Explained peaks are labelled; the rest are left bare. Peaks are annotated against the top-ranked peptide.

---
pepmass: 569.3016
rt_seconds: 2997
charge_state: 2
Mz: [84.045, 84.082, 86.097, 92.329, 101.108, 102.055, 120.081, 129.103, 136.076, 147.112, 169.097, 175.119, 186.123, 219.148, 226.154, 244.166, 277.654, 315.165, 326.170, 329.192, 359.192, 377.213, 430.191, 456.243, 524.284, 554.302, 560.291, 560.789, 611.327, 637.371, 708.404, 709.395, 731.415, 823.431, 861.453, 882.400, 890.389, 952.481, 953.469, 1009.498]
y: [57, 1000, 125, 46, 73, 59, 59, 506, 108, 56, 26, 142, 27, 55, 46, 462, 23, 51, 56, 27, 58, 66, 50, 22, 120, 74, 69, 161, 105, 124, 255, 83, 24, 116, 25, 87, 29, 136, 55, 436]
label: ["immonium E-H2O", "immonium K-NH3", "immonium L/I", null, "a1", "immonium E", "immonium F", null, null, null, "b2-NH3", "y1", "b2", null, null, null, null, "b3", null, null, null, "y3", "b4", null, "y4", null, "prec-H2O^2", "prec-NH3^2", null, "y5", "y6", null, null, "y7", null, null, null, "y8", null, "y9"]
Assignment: KGEDALFTTR
How sure: very strong
Could also be: -
Theoretical neutral mass: 1136.5826 Da | Precursor error: +5.3 ppm | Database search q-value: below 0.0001 | Species: Mus musculus | Observed mass: 1136.589 Da | Stretches of unproven order: none

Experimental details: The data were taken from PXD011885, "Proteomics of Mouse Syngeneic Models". The sample originates from Mus musculus. Experimental condition: strain: RENCA; tumor type: renal cancer; extract: membrane-enriched fraction. For digestion, trypsin was used. Data were collected with HCD fragmentation on Q Exactive.